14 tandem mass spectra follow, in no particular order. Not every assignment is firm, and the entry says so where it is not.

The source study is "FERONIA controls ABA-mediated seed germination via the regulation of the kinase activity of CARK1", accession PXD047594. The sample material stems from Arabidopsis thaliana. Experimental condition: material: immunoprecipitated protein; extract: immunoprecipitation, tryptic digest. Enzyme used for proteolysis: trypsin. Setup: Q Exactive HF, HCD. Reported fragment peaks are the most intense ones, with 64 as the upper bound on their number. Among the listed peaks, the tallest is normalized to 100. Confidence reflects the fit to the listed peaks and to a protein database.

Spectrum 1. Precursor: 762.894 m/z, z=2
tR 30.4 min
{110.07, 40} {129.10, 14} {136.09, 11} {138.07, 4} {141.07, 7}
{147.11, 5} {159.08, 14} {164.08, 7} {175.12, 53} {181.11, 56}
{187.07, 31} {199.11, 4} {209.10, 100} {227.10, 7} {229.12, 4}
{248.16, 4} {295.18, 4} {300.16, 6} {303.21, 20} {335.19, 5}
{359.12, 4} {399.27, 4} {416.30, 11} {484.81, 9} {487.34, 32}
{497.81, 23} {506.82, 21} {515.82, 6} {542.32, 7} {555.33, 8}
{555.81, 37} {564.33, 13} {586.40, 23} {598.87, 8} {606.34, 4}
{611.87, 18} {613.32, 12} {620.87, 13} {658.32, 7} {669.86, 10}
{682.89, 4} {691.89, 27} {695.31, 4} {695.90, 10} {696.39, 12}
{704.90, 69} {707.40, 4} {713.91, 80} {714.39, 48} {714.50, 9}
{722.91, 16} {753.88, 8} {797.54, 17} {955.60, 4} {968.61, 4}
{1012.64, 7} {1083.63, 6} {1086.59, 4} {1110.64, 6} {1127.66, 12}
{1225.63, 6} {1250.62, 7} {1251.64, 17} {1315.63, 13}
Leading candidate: GEIDGGTT(+79.97)KVAIKR
Chance of being right: 0.95
Identified fragments:
713.91 → precursor-H3PO4++
175.12 → y1
555.81 → y10++
487.34 → y4
187.07 → b2
586.40 → y5
506.82 → y10-H3PO4++
303.21 → y2
797.54 → y7-H3PO4
159.08 → a2
620.87 → y12-H3PO4++
564.33 → y11-H3PO4++
1127.66 → y11-H3PO4
613.32 → y11++
416.30 → y3
669.86 → y12++
714.50 → y6
753.88 → precursor-H2O++
300.16 → b3
1225.63 → y11
399.27 → y3-NH3
955.60 → y9-H3PO4
229.12 → internal ID

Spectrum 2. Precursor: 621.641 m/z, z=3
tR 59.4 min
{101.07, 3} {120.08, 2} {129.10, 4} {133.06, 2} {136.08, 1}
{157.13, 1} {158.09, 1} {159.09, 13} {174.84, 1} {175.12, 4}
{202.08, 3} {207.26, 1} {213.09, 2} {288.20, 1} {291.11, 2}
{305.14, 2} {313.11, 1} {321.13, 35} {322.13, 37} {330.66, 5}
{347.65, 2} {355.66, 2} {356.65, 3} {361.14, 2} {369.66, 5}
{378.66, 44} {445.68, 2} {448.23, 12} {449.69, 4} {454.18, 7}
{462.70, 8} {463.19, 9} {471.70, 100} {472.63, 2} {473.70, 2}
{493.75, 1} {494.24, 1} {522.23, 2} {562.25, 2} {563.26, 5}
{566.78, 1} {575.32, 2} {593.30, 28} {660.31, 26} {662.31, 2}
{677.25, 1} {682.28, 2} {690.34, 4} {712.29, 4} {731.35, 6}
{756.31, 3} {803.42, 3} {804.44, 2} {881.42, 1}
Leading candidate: KIADFDLSNQAPDMAAR
Chance of being right: 0.99
Identified fragments:
593.30 → b11-H2O++
660.31 → y6
448.23 → y4
731.35 → y7
563.26 → y5
330.66 → y6++
175.12 → y1
690.34 → b6
803.42 → b7
101.07 → Q immonium
522.23 → y10-NH3++
575.32 → b5
120.08 → F immonium
566.78 → b10++
494.24 → b9-NH3++
493.75 → b9-H2O++
158.09 → y1-NH3

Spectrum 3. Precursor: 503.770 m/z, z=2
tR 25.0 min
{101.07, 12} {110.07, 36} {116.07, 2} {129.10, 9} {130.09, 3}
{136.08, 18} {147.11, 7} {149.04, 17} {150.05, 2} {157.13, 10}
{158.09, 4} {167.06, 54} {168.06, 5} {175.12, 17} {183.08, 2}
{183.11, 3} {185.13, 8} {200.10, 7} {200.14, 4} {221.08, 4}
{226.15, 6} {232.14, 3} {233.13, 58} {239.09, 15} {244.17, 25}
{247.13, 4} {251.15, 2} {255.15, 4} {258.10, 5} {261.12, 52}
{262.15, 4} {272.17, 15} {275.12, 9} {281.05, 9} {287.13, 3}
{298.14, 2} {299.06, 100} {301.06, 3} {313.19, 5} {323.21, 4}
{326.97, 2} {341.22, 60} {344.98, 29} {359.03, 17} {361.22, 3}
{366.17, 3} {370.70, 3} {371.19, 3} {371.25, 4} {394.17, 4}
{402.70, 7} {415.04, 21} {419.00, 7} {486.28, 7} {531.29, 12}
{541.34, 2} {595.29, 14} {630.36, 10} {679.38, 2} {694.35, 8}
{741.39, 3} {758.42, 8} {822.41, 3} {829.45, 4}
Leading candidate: LAQVSM(+15.99)VSR
Chance of being right: 0.75
Identified fragments:
175.12 → y1
595.29 → y5
531.29 → y5-CH4SO
101.07 → Q immonium
630.36 → y6-CH4SO
157.13 → a2
758.42 → y7-CH4SO
185.13 → b2
694.35 → y6
402.70 → y7-H2O++
313.19 → b3
262.15 → y2
158.09 → y1-NH3
829.45 → y8-CH4SO
822.41 → y7
361.22 → y3
298.14 → y5++

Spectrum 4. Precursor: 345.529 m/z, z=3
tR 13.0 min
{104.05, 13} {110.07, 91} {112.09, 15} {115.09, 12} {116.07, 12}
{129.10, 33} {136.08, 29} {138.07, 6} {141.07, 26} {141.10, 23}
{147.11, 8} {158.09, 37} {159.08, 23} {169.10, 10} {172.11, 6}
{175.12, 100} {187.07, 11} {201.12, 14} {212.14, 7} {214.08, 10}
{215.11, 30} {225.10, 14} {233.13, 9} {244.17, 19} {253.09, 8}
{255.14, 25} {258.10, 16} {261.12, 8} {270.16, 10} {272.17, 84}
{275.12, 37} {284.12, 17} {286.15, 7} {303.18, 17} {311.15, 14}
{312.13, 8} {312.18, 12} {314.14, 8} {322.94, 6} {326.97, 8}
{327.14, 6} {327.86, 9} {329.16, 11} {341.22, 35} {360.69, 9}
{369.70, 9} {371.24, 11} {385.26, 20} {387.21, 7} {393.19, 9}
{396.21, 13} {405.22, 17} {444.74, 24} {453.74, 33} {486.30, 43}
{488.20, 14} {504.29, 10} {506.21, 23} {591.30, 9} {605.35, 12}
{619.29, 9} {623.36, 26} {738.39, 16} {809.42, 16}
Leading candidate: KPADHTLPR
Chance of being right: 0.75
Identified fragments:
175.12 → y1
110.07 → H immonium
272.17 → y2
486.30 → y4
158.09 → y1-NH3
453.74 → y8++
623.36 → y5
255.14 → y2-NH3
444.74 → y8-H2O++
159.08 → internal AD-CO
141.10 → internal PA-CO
385.26 → y3
303.18 → y5-H2O++
405.22 → y7++
284.12 → internal PAD
809.42 → y7
738.39 → y6
112.09 → R-NH3 immonium
225.10 → internal DH-CO
396.21 → y7-H2O++
312.18 → y5++
605.35 → y5-H2O
187.07 → internal AD
169.10 → internal PA
369.70 → y6++
360.69 → y6-H2O++
253.09 → internal DH

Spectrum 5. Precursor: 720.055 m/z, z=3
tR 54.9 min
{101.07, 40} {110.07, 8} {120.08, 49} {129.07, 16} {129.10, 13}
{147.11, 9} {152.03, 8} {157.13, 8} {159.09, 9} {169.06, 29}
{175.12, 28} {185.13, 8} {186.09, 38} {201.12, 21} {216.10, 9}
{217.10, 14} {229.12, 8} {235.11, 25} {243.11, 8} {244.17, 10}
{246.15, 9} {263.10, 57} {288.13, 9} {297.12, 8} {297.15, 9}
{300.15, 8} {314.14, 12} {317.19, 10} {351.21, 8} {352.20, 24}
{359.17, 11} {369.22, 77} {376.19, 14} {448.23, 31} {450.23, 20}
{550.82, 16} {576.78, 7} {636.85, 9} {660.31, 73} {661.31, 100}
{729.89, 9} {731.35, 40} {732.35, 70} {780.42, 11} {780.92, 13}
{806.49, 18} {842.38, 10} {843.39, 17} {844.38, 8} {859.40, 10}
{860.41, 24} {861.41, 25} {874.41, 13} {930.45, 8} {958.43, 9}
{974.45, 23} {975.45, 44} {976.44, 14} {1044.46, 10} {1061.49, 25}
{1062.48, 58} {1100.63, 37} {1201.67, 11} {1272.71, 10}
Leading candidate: GQQSVVTWATPK(+57.02)LSEDKVK
Chance of being right: 0.15
Lower-ranked matches: GQQSVVTWATPKLSEDK(+57.02)VK (0.15)
Identified fragments, taking the likeliest candidate:
101.07 → Q immonium
186.09 → b2
1100.63 → y9
169.06 → b2-NH3
550.82 → y9++
780.92 → y13++ 13C
129.10 → y1-H2O
314.14 → b3
780.42 → y13++
1201.67 → y10
1272.71 → y11
729.89 → y12++
636.85 → y11++
147.11 → y1
159.09 → W immonium
297.12 → b3-NH3

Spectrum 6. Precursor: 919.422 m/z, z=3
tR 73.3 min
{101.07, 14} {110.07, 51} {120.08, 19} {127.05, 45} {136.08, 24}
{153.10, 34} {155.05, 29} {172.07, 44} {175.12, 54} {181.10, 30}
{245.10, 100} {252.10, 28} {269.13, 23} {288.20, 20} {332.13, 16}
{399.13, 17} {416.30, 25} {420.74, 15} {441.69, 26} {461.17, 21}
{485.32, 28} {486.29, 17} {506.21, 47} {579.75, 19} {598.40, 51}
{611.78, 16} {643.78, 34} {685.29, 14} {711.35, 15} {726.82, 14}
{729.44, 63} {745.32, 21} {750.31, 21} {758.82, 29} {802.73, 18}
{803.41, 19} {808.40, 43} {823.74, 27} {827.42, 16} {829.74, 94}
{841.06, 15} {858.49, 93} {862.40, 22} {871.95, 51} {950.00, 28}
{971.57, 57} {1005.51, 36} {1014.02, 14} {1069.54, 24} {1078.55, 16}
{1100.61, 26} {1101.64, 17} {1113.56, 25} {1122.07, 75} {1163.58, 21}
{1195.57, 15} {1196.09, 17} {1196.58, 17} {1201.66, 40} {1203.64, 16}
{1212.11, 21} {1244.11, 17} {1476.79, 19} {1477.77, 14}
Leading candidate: GNPM(+15.99)SEQGVHEFQTEIEMLS(+79.97)KLR
Chance of being right: 0.98
Identified fragments:
245.10 → internal PM(+15.99)
858.49 → y7-H3PO4
1122.07 → y19-H3PO4++
729.44 → y6-H3PO4
971.57 → y8-H3PO4
175.12 → y1
598.40 → y5-H3PO4
871.95 → y14-H3PO4++
110.07 → H immonium
172.07 → b2
1201.66 → y10-H3PO4
155.05 → b2-NH3
252.10 → b3-NH3
485.32 → y4-H3PO4
950.00 → y16-H3PO4++
1100.61 → y9-H3PO4
416.30 → y3
1069.54 → y8
269.13 → b3
461.17 → internal PM(+15.99)SE
288.20 → y2
803.41 → y13-H3PO4++
1476.79 → y12-H3PO4
120.08 → F immonium
399.13 → b4-NH3
1244.11 → y21-H3PO4++
486.29 → y8-H3PO4++
827.42 → y6
1078.55 → y18-H3PO4++
332.13 → internal PM(+15.99)S
1195.57 → y20-H3PO4++
1014.02 → y17-H3PO4++
101.07 → Q immonium

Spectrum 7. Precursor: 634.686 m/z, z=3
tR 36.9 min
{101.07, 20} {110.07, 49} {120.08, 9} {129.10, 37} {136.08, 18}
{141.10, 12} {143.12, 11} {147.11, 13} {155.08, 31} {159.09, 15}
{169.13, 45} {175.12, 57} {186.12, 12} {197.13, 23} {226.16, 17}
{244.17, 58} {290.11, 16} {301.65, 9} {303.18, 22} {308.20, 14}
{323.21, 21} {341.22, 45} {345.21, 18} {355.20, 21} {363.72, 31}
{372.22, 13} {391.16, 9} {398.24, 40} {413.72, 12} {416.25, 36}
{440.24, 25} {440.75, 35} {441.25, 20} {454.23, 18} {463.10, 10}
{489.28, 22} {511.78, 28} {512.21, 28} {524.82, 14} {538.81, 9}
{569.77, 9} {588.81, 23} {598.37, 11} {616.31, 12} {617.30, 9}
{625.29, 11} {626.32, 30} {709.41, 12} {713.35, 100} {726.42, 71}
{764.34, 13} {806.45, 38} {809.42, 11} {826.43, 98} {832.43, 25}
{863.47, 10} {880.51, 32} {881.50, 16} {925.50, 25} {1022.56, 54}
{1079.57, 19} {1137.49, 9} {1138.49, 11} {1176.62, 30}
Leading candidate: KGVK(+57.02)GAQPGPVLSWHQR
Chance of being right: 0.60
Lower-ranked matches: K(+57.02)GVKGAQPGPVLSWHQR (0.10)
Identified fragments, taking the likeliest candidate:
713.35 → y5
826.43 → y6
726.42 → b7
175.12 → y1
1022.56 → y8
110.07 → H immonium
169.13 → internal PV-CO
806.45 → b8-NH3
440.75 → b9++
880.51 → b9
363.72 → b7++
155.08 → internal PG
626.32 → y4
1176.62 → y10
511.78 → y8++
925.50 → y7
440.24 → y3
588.81 → y10++
197.13 → internal PV
489.28 → b10++
303.18 → y2
355.20 → b7-NH3++
101.07 → Q immonium
1079.57 → y9
159.09 → W immonium
186.12 → b2
709.41 → b7-NH3
413.72 → y6++
598.37 → b6
809.42 → y6-NH3
863.47 → b9-NH3
538.81 → b11++

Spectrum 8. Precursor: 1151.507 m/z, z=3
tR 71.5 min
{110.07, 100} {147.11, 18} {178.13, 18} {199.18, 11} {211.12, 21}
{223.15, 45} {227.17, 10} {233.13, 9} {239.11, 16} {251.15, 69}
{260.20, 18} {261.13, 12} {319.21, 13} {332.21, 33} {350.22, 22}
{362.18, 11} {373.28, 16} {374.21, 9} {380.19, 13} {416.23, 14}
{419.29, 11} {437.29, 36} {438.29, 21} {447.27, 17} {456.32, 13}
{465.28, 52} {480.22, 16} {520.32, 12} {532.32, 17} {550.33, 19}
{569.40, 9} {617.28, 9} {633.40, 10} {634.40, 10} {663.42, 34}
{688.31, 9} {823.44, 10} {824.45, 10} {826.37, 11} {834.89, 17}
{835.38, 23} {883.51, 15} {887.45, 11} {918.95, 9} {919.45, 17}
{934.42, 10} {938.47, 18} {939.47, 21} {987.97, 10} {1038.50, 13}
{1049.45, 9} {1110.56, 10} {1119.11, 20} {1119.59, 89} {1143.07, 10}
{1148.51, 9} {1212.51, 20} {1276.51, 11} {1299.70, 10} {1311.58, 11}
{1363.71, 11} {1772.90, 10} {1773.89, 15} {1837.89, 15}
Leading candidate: HLVSLIGYC(+57.02)EENC(+57.02)EMILVYDYM(+31.99)AHGTM(+15.99)R
Chance of being right: 0.40
Identified fragments:
110.07 → H immonium
251.15 → b2
223.15 → a2
663.42 → b6
350.22 → b3
550.33 → b5
532.32 → b5-H2O
480.22 → y4
416.23 → y4-CH4SO
1276.51 → y20-H2O++
617.28 → y5
688.31 → y6

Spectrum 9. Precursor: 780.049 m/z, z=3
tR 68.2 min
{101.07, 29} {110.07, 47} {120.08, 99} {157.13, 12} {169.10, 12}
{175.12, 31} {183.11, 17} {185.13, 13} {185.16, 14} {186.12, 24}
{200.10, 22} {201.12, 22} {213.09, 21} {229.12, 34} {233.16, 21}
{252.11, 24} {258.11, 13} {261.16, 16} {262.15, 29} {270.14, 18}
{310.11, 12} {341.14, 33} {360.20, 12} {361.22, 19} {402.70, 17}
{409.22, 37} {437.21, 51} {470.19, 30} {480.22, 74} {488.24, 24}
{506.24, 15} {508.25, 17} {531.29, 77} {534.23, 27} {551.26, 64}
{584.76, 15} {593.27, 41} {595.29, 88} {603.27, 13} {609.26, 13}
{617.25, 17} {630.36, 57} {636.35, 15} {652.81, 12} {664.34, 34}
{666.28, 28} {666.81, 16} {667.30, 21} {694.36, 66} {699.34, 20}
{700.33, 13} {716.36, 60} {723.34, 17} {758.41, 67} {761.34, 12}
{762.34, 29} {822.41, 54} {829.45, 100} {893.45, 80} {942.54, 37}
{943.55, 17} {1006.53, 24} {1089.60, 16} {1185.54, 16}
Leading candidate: LDSSK(+57.02)QPDQEFLAQVSM(+15.99)VSR
Chance of being right: 0.70
Identified fragments:
829.45 → y8-CH4SO
120.08 → F immonium
595.29 → y5
893.45 → y8
531.29 → y5-CH4SO
758.41 → y7-CH4SO
694.36 → y6
716.36 → b6
630.36 → y6-CH4SO
822.41 → y7
593.27 → b10++
942.54 → y9-CH4SO
229.12 → b2
341.14 → internal QPD
175.12 → y1
470.19 → internal PDQE
101.07 → Q immonium
262.15 → y2
1006.53 → y9
488.24 → internal SSK(+57.02)Q
201.12 → a2
361.22 → y3
723.34 → b12++
402.70 → y7-H2O++
617.25 → internal PDQEF
508.25 → y4
1089.60 → y10-CH4SO
1185.54 → b10
666.81 → b11++
584.76 → b10-NH3++

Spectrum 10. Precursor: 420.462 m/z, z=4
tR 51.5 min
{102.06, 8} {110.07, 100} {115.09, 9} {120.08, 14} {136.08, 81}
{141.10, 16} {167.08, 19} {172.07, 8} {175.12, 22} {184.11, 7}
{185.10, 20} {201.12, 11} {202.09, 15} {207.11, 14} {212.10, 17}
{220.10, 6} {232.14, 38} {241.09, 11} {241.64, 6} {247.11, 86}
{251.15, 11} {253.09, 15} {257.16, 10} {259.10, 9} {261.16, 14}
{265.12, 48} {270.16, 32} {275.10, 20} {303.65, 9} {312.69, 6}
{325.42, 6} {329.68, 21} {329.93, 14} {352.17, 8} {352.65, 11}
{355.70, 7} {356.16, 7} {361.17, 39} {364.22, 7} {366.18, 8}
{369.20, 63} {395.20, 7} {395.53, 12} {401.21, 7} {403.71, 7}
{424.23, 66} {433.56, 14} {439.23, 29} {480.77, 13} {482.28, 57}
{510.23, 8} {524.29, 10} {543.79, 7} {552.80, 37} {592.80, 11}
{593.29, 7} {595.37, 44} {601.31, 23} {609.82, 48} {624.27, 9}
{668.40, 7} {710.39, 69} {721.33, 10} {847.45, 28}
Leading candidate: EYAPNGSLHDILHGR
Chance of being right: 0.99
Identified fragments:
110.07 → H immonium
136.08 → Y immonium
710.39 → y6
424.23 → y7++
369.20 → y3
482.28 → y4
609.82 → y11++
265.12 → a2
595.37 → y5
232.14 → y2
552.80 → y10++
439.23 → y12+++
847.45 → y7
601.31 → y11-NH3++
175.12 → y1
329.68 → y12++++
275.10 → b2-H2O
185.10 → y3++
212.10 → internal PN
253.09 → internal HD
329.93 → y12++++ 13C
480.77 → y8++
241.09 → internal NGS-H2O
201.12 → internal SL
251.15 → internal LH
524.29 → y9++
259.10 → internal NGS
102.06 → a1
172.07 → internal NG
366.18 → internal LHD
543.79 → y10-H2O++
184.11 → internal PN-CO
355.70 → y6++
356.16 → internal PNGS
241.64 → y4++

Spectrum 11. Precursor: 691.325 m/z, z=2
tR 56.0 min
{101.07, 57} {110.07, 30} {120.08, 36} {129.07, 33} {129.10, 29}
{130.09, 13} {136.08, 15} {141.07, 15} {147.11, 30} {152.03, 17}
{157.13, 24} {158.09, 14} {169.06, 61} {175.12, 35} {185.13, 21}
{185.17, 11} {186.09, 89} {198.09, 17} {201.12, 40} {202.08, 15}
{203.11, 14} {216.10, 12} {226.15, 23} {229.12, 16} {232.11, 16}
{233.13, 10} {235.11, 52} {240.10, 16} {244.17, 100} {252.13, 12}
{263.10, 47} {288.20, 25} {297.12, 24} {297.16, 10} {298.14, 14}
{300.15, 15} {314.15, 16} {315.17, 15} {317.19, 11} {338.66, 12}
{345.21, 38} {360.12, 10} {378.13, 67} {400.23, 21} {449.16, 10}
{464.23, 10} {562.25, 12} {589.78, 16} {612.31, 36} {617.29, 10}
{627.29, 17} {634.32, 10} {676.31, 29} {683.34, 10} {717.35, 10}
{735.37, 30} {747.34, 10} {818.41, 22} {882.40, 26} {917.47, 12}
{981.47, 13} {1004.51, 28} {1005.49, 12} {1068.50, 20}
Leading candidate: GQQSVVT(+79.97)WATPK
Chance of being right: 0.85
Lower-ranked matches: GQQS(+79.97)VVTWATPK (0.05)
Identified fragments, taking the likeliest candidate:
244.17 → y2
186.09 → b2
169.06 → b2-NH3
101.07 → Q immonium
345.21 → y3
147.11 → y1
129.10 → y1-H2O
882.40 → y7
297.12 → b3-NH3
226.15 → y2-H2O
314.15 → b3
589.78 → y10-H2O++
315.17 → internal QSV
158.09 → a2
130.09 → y1-NH3
297.16 → internal QSV-H2O

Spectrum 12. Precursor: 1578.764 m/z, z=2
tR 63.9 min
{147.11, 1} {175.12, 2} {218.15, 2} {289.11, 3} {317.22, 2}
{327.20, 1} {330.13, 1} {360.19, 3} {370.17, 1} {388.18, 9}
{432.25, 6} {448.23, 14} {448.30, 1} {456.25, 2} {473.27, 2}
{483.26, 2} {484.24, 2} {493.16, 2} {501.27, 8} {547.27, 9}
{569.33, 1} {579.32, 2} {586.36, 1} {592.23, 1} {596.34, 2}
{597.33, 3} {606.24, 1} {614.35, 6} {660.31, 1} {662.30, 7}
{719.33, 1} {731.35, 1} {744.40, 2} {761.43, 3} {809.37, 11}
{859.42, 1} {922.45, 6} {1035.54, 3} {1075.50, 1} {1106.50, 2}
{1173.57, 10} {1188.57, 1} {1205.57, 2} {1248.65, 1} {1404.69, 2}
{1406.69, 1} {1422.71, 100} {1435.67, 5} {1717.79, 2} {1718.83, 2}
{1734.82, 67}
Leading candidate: SSNVLLFDDDVAKIADFDLSNQAP(+15.99)DMAAR isolated at M+2
Chance of being right: 0.75
Lower-ranked matches: SSNVLLFDDDVAKIADFDLSNQAPDM(+15.99)AAR isolated at M+2 (0.15)
Identified fragments, taking the likeliest candidate:
448.23 → y4
388.18 → b4
501.27 → b5
614.35 → b6
360.19 → a4
761.43 → b7
289.11 → b3
484.24 → b5-NH3
1404.69 → b13
1106.50 → b10
483.26 → b5-H2O
473.27 → a5
493.16 → internal FDDD
1205.57 → b11
175.12 → y1
596.34 → b6-H2O
744.40 → b7-NH3
859.42 → b8-NH3
586.36 → a6
327.20 → internal NVL
370.17 → b4-H2O

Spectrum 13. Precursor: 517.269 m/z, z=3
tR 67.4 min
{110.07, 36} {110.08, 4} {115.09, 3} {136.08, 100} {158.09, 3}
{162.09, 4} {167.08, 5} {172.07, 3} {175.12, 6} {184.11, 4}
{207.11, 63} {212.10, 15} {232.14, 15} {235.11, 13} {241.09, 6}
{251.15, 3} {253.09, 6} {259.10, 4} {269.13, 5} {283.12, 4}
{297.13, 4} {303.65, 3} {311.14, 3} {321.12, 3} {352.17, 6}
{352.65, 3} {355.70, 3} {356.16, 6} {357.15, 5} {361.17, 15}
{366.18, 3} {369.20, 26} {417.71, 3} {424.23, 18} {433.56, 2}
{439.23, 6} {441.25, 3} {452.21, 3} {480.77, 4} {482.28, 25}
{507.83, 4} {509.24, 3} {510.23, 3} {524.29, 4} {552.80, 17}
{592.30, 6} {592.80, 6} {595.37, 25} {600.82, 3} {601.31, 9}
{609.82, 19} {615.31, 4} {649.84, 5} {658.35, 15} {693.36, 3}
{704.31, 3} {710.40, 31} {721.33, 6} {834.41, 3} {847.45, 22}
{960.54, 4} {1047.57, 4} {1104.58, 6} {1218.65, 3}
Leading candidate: YAPNGSLHDILHGR
Chance of being right: 0.99
Identified fragments:
136.08 → Y immonium
207.11 → a2
110.07 → H immonium
710.40 → y6
369.20 → y3
595.37 → y5
482.28 → y4
847.45 → y7
609.82 → y11++
424.23 → y7++
552.80 → y10++
658.35 → y12++
212.10 → internal PN
232.14 → y2
235.11 → b2
601.31 → y11-NH3++
253.09 → internal HD
175.12 → y1
356.16 → internal PNGS
241.09 → internal NGS-H2O
1104.58 → y10
352.17 → y3-NH3
439.23 → y12+++
649.84 → y12-NH3++
269.13 → internal PNG
480.77 → y8++
184.11 → internal PN-CO
259.10 → internal NGS
1047.57 → y9
960.54 → y8
524.29 → y9++
172.07 → internal NG
366.18 → internal LHD
158.09 → y1-NH3
251.15 → internal LH
693.36 → y6-NH3
355.70 → y6++
600.82 → y11-H2O++

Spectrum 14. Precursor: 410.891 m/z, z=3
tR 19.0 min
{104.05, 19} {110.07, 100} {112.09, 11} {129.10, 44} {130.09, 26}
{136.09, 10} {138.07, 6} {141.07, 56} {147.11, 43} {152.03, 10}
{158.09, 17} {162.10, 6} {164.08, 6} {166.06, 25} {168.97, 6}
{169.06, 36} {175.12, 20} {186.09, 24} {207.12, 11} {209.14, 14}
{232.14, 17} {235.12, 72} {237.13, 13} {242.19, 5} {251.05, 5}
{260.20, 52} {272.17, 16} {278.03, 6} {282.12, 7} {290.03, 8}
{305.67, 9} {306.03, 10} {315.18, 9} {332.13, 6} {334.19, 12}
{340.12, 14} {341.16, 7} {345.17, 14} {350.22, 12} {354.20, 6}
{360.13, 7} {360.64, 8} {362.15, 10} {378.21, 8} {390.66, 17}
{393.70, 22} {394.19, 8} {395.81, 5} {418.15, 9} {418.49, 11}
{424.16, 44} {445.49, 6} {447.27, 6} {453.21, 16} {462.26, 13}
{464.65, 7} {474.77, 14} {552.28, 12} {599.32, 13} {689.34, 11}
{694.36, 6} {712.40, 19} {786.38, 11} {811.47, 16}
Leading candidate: ANPHVIHSDIK
Chance of being right: 0.75
Identified fragments:
110.07 → H immonium
260.20 → y2
129.10 → y1-H2O
147.11 → y1
169.06 → b2-NH3
130.09 → y1-NH3
186.09 → b2
712.40 → y6
158.09 → a2
453.21 → internal IHSD
811.47 → y7
474.77 → y8++
340.12 → internal HSD
599.32 → y5
462.26 → y4
334.19 → internal PHV
350.22 → internal HVI
447.27 → internal PHVI
242.19 → y2-H2O